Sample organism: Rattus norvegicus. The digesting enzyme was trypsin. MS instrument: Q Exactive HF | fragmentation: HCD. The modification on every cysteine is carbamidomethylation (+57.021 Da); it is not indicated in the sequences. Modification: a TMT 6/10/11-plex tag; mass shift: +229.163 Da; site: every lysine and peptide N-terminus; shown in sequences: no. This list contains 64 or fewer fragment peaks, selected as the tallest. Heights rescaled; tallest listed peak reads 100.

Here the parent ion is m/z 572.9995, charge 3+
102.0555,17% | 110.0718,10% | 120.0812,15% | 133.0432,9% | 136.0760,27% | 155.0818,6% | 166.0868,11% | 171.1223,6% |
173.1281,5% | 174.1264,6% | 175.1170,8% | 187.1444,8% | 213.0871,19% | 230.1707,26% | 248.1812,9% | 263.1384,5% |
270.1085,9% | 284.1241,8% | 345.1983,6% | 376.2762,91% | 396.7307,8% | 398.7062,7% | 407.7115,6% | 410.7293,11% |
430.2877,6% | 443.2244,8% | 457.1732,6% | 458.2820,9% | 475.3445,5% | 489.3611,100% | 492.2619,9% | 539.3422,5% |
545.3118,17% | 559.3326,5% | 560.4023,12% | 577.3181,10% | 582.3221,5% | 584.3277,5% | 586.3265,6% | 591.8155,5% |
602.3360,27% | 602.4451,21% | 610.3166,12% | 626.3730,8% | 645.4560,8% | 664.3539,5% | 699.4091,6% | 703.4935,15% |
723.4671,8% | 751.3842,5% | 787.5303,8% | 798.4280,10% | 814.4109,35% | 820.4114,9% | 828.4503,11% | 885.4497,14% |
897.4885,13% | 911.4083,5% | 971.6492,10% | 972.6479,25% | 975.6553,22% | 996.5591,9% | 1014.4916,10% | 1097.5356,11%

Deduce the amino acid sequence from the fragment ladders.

The neutral mass of the precursor (m/z 572.9995, 3+) is 1715.977 Da.

y series, reading in from the C-terminus, initial value water plus a proton (19.018):
y1 376.2762: +357.2584 = K(+229.16)
y2 489.3611: +113.0849 = L/I
y3 602.4451: +113.0840 = L/I
y4 703.4935: +101.0484 = T
Delta mass, final y ion to intact peptide (MH+): 1013.49 = an open gap

We read the b series from the N-terminus, starting from a proton (1.007):
b1 345.1983: +344.1910 = D with the terminal +229.16
b2 458.2820: +113.0837 = L/I
b3 545.3118: +87.0298 = S
b4 602.3360: +57.0242 = G
b6 814.4109: +212.0749 = a mass that would fit D + P
b7 885.4497: +71.0388 = A
b8 1014.4916: +129.0419 = E

Putting the steps together: DLSG[212.0749]AETLLK. This is not a full sequence. Read L as L or I.

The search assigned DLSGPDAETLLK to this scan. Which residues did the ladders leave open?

Gap 212.0749 -> PD (212.080)
Its calculated mass is 1715.971 Da, and the precursor gives 1715.977.

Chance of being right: 0.99
Peak labels:
489.3611	y2
376.2762	y1
814.4109	b6
602.3360	b4
230.1707	tag ion
602.4451	y3
213.0871	int(PD)
545.3118	b3
102.0555	imm(E)
703.4935	y4
885.4497	b7
1097.5356	b9-H2O
1014.4916	b8
270.1085	int(GPD)
458.2820	b2
284.1241	int(PDA)
155.0818	int(GP)
430.2877	a2
345.1983	b1
584.3277	b4-H2O